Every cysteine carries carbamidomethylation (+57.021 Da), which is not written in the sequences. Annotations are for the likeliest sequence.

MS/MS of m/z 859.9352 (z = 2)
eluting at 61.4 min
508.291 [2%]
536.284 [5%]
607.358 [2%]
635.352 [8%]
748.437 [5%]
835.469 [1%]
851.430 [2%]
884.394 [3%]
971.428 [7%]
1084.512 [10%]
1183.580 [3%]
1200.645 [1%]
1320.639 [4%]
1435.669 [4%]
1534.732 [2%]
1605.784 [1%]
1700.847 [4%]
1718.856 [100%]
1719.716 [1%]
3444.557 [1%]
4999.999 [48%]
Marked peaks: a5 (508.291), b5 (536.284), a6 (607.358), b6 (635.352), b7 (748.437), b8 (835.469), y8 (884.394), y9 (971.428), y10 (1084.512), y11 (1183.580), y12 (1320.639), y13 (1435.669), y14 (1534.732), y15 (1605.784), precursor (1718.856)
Shortlist:
1. LAVDHVLSGSFESAMR (near certain, 99%)
Modifications: none
Theoretical neutral mass: 1717.8458 Da
Error: +5.9 ppm
Cleavages seen: 8 of 15
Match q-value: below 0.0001
Observed mass: 1717.856 Da

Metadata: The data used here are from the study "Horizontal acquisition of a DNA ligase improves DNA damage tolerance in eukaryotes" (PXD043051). Origin (species): Adineta vaga. Sample conditions: material: whole animal soluble protein extract. Peptides were produced with trypsin as the protease. Tandem mass spectra were obtained on timsTOF Pro.